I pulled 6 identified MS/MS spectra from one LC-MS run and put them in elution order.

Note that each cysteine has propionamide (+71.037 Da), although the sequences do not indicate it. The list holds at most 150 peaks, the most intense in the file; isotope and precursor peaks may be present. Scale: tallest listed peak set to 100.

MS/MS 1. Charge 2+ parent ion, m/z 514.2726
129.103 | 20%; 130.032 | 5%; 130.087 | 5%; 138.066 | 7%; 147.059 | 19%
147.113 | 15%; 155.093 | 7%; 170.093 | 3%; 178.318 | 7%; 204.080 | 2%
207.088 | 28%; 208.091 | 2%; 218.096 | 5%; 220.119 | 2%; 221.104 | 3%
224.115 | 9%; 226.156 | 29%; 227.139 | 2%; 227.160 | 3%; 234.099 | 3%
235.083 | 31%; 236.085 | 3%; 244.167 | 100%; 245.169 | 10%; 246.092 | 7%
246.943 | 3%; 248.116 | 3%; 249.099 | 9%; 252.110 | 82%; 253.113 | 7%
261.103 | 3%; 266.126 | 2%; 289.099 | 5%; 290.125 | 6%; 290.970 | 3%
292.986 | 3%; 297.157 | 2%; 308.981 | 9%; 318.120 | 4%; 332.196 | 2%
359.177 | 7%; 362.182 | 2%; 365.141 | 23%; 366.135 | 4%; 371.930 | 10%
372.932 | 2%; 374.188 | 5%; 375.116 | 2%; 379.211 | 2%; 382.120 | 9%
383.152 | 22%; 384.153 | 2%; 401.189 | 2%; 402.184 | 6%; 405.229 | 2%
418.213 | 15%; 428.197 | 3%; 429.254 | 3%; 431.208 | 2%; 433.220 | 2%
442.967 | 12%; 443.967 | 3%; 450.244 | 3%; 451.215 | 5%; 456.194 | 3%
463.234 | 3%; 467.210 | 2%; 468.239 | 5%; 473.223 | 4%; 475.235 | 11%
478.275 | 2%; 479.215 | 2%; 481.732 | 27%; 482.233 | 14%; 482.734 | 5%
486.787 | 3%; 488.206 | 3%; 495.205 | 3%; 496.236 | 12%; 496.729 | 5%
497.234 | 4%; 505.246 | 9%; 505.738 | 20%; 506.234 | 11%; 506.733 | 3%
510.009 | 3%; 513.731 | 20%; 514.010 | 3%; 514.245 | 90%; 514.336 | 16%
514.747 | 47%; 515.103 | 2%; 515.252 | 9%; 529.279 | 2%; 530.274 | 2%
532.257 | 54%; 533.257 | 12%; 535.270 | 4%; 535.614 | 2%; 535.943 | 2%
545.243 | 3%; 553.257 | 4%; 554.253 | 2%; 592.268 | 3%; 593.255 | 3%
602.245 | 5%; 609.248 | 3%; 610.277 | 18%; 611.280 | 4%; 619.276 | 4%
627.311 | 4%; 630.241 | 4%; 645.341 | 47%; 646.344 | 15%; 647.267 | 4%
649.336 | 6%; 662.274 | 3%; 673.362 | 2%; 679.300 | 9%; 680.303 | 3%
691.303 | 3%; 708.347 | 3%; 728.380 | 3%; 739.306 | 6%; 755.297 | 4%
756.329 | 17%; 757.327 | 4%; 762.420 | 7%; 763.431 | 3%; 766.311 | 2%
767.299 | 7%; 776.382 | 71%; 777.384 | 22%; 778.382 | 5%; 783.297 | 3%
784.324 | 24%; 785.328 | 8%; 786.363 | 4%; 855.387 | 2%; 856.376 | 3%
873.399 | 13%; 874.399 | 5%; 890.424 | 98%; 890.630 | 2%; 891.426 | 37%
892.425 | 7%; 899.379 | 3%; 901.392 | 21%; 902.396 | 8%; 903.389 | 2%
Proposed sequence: QHLSVMGQK (0.90)
Monoisotopic mass: 1026.5280 Da; Precursor error: +2.5 ppm; Neutral mass: 1026.531 Da
Ion assignments:
y1	147.113
y3	332.196
y4	463.234
y6	649.336
y7	762.420
y8^2	450.244
b2	266.126
b3	379.211
y1-H2O	129.103
y1-NH3	130.087
b2-H2O	248.116
b2-NH3	249.099
b3-NH3	362.182
Probably co-isolated: HNMLGGCPK (2+), giving y2 244.167, b2 252.110, b3 383.152, y3 418.213, y4 475.235, b4 496.236, y5 532.257, b5 553.257, b6 610.277, y6 645.341, y7 776.382, b7 784.324, y8 890.424

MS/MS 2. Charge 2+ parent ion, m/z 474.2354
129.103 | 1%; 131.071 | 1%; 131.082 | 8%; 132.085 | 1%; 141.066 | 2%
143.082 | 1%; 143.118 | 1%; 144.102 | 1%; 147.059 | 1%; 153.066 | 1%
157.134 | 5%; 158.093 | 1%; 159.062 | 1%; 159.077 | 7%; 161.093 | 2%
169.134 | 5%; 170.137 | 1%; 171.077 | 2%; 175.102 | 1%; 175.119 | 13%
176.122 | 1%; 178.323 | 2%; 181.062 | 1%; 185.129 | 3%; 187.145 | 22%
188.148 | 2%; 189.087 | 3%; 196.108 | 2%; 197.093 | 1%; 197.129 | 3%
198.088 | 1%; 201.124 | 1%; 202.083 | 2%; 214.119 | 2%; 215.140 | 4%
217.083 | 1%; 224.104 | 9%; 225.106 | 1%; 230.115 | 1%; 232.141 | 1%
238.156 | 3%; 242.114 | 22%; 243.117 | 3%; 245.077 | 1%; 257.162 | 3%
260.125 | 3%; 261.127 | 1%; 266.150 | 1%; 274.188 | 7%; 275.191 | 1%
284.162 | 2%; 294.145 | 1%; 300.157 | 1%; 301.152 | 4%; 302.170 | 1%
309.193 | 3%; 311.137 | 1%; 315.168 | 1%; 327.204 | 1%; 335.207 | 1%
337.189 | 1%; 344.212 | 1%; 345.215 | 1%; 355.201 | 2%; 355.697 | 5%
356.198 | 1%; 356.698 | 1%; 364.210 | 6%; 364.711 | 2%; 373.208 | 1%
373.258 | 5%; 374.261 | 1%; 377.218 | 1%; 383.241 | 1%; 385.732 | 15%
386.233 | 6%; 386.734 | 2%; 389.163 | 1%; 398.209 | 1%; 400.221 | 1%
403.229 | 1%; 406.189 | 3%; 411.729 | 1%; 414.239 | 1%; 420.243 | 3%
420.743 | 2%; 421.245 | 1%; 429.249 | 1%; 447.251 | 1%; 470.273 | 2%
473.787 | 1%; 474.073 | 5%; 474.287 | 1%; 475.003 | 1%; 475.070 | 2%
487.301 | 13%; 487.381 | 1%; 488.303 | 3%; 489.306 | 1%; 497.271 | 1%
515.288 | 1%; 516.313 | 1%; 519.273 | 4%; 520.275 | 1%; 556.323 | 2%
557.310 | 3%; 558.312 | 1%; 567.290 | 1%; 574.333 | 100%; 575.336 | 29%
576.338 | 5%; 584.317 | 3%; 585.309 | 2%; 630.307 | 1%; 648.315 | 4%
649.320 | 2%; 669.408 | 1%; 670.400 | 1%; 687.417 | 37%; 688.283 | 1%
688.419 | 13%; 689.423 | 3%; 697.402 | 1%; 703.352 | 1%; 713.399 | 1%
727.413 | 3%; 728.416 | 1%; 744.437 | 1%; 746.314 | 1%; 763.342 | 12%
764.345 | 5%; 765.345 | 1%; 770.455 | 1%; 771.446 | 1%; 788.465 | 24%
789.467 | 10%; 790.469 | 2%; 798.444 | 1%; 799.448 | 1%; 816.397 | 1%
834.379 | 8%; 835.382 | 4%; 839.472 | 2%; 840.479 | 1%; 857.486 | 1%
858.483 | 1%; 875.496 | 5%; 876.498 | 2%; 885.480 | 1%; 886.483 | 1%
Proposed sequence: LADELCGR (0.90)
Monoisotopic mass: 946.4542 Da; Precursor error: +2.1 ppm; Neutral mass: 946.456 Da
Ion assignments:
y1	175.119
y2	232.141
y3	406.189
y4	519.273
y5	648.315
y6	763.342
y7	834.379
b2	185.129
b3	300.157
y1-NH3	158.093
y3-NH3	389.163
y5-H2O	630.307
y6-NH3	746.314
a2	157.134
y1 M+1	176.122
y4 M+1	520.275
y5 M+1	649.320
y6 M+1	764.345
y6 M+2	765.345
y7 M+1	835.382
Probably co-isolated: ASTISNVVR (2+), giving b2 159.077, b3 260.125, y2 274.188, b4 373.208, y3 373.258, y4 487.301, y5 574.333, y6 687.417, y7 788.465, y8 875.496

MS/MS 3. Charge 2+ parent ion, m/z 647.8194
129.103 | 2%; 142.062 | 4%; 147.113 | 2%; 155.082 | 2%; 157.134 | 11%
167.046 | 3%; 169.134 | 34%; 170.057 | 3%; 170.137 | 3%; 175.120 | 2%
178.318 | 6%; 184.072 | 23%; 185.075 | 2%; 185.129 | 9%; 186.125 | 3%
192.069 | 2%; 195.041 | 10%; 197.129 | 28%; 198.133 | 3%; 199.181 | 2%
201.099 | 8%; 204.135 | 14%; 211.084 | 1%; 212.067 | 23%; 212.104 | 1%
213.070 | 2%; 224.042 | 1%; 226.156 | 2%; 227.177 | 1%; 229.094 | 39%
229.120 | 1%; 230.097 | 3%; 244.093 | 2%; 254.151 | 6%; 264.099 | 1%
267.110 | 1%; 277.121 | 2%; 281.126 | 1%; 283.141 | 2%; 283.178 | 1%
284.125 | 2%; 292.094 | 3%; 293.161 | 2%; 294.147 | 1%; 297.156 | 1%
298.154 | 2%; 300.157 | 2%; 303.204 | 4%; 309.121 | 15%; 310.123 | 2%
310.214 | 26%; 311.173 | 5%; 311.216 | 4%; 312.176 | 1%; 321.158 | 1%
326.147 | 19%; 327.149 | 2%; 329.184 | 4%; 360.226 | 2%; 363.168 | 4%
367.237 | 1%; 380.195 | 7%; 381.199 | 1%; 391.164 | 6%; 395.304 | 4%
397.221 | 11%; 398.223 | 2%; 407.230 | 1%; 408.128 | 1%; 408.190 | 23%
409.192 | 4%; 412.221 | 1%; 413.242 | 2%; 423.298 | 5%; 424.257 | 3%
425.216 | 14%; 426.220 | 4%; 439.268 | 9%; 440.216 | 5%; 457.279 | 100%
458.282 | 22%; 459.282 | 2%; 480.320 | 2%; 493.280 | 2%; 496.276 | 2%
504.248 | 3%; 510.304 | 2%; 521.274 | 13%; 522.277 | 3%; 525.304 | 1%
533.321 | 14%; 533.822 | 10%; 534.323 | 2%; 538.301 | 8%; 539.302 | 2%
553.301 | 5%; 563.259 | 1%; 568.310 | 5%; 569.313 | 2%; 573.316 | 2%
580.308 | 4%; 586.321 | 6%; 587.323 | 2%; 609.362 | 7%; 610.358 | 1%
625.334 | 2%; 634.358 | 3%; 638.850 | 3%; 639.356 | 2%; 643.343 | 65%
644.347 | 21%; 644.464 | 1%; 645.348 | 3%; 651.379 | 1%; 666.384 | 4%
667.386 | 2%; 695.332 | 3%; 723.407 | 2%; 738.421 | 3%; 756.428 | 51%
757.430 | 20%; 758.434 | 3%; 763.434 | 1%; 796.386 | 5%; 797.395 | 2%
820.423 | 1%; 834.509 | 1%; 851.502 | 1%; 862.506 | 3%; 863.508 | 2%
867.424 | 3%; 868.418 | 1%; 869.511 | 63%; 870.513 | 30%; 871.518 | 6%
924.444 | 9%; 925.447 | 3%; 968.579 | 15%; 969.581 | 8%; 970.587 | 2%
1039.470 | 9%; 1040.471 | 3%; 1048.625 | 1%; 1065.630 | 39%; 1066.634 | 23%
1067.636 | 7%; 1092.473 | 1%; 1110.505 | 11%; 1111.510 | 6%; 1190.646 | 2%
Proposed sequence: ALADGATDYLER (0.90)
Monoisotopic mass: 1293.6201 Da; Precursor error: +3.2 ppm; Neutral mass: 1293.624 Da
Ion assignments:
y1	175.120
y4	580.308
y5	695.332
y6	796.386
y7	867.424
y8	924.444
y9	1039.470
y10	1110.505
b2	185.129
a2	157.134
y6 M+1	797.395
y8 M+1	925.447
y9 M+1	1040.471
y10 M+1	1111.510
Probably co-isolated: NNPVLIGEPGVGK (2+), giving y1 147.113, y2 204.135, b2 229.094, y3 303.204, b3 326.147, y4 360.226, b4 425.216, y5 457.279, b5 538.301, y6 586.321, y7 643.343, b6 651.379, y8 756.428, y9 869.511, y10 968.579, y11 1065.630

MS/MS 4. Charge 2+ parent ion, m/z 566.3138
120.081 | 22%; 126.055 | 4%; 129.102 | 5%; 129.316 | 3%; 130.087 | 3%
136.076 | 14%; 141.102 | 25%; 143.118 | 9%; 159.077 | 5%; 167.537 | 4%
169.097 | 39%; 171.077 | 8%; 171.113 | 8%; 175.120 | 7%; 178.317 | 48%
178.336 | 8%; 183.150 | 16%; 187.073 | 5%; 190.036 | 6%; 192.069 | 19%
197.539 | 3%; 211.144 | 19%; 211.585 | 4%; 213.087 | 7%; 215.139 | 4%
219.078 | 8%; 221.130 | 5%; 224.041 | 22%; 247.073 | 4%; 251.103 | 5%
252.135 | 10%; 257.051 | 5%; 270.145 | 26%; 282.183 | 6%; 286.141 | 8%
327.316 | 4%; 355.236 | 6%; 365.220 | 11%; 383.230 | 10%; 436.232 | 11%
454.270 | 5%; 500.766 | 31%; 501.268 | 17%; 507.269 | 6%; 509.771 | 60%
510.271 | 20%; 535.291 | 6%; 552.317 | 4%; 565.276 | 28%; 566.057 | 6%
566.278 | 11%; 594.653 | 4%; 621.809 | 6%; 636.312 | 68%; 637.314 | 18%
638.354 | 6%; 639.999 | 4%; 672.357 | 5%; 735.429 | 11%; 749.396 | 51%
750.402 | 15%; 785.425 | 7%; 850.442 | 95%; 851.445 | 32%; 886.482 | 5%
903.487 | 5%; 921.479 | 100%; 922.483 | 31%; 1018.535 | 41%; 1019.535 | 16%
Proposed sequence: IPATLAEFNR (0.99)
Monoisotopic mass: 1130.6084 Da; Precursor error: +4.1 ppm; Neutral mass: 1130.613 Da
Ion assignments:
y1	175.120
y3	436.232
y5	636.312
y6	749.396
y7	850.442
y8	921.479
y9	1018.535
y9^2	509.771
b2	211.144
b3	282.183
b4	383.230
y9-H2O^2	500.766
b4-H2O	365.220
a2	183.150
a4	355.236
int. PA-CO	141.102
int. PA	169.097
int. TL	215.139
int. PAT-H2O	252.135
int. PAT	270.145
int. PATLA	454.270
imm. F	120.081
y9-H2O^2 M+1	501.268
y9^2 M+1	510.271
y5 M+1	637.314
y6 M+1	750.402
y7 M+1	851.445
y8 M+1	922.483
y9 M+1	1019.535

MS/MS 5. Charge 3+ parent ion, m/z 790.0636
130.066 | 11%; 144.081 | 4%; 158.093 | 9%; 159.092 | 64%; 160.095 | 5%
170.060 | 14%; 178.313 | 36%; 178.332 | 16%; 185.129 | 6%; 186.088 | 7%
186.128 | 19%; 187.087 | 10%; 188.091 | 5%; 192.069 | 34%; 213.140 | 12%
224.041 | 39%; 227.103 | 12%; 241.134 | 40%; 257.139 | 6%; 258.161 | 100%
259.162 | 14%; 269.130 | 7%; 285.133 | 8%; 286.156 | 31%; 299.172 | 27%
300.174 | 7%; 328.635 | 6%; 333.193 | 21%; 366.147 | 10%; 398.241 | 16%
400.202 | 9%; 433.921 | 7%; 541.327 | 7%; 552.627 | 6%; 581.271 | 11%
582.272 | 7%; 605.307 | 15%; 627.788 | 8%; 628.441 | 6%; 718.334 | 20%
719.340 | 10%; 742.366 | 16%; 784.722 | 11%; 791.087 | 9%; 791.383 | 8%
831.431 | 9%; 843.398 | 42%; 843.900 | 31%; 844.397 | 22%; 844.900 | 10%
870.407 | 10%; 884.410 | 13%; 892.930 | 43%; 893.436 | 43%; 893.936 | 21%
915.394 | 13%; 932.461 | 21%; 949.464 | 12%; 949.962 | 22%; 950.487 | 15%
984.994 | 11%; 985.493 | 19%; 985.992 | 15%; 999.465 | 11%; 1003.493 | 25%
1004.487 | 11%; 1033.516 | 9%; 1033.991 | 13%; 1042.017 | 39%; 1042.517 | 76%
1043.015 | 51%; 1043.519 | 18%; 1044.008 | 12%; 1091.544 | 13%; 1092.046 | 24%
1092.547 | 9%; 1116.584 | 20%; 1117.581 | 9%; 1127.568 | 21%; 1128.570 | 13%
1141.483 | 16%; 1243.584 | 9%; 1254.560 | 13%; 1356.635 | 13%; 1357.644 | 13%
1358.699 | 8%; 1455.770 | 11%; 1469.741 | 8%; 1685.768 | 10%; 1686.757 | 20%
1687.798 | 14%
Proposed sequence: WVNALVSELNDKEQHGSQWK (0.99)
Monoisotopic mass: 2367.1608 Da; Precursor error: +3.5 ppm; Neutral mass: 2367.169 Da
Ion assignments:
y2	333.193
y5	605.307
y6	742.366
y8	999.465
y9	1127.568
y11	1356.635
y12	1469.741
y14	1685.768
y14^2	843.398
y15^2	892.930
y16^2	949.464
y17^2	984.994
y18^2	1042.017
y19^2	1091.544
b2	286.156
b3	400.202
y15-NH3^2	884.410
y18-NH3^2	1033.516
a2	258.161
int. NAL	299.172
int. VNAL	398.241
imm. W	159.092
imm. W M+1	160.095
a2 M+1	259.162
int. NAL M+1	300.174
y14^2 M+1	843.900
y14^2 M+2	844.397
y14^2 M+3	844.900
y15^2 M+1	893.436
y15^2 M+2	893.936
y16^2 M+1	949.962
y17^2 M+1	985.493
y17^2 M+2	985.992
y18^2 M+1	1042.517
y18^2 M+2	1043.015
y18^2 M+3	1043.519
y19^2 M+1	1092.046
y19^2 M+2	1092.547
y9 M+1	1128.570
y11 M+1	1357.644
y14 M+1	1686.757
Probably co-isolated: HFESTPDTPEIIATIHGEGYR (3+), giving b2 285.133, y5 581.271, y8 932.461, y9 1003.493, y10 1116.584, b10 1141.483, b11 1254.560, y13 1455.770

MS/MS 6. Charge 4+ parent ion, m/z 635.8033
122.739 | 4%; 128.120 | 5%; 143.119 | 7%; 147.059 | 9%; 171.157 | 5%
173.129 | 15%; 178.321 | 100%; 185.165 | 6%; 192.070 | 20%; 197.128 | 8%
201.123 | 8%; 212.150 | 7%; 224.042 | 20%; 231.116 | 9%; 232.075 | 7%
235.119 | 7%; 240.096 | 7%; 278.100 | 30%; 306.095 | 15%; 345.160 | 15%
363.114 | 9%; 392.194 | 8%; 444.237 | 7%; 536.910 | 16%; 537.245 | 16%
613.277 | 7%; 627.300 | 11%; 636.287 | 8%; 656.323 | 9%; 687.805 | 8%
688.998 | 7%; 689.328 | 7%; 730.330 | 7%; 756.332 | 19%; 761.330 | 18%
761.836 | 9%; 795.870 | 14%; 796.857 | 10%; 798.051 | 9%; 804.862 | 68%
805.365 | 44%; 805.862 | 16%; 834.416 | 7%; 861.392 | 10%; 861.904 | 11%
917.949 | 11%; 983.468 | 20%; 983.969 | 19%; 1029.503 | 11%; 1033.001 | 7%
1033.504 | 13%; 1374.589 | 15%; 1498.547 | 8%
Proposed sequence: MCGLVMLLPHGYEGQGPEHSSAR (0.90)
Monoisotopic mass: 2539.1770 Da; Precursor error: +2.8 ppm; Neutral mass: 2539.184 Da
Ion assignments:
y7^2	392.194
y13	1374.589
y13^2	687.805
y14^2	756.332
y15^2	804.862
y15^3	536.910
y16^2	861.392
y17^2	917.949
y18^2	983.468
y19^2	1033.001
y19^3	688.998
b2	306.095
b3	363.114
y15-H2O^2	795.870
a2	278.100
int. VM	231.116
int. CG	232.075
int. PH	235.119
int. CGL	345.160
y15^3 M+1	537.245
y19^3 M+1	689.328
y15^2 M+1	805.365
y15^2 M+2	805.862
y18^2 M+1	983.969
y19^2 M+1	1033.504

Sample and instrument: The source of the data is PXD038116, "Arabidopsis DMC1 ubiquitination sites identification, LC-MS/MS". The study asks how the meiotic recombinase DMC1 of Arabidopsis is ubiquitinated and degraded. Recombinant DMC1 expressed in and purified from E. coli was ubiquitinated in vitro and analysed by LC-MS/MS to map ubiquitinated lysines. Experimental condition: organism: Arabidopsis thaliana; material: recombinant DMC1 protein purified from Escherichia coli; treatment: in vitro ubiquitination assay. The enzyme used for digestion was trypsin. Acquisition was done on Orbitrap Fusion Lumos.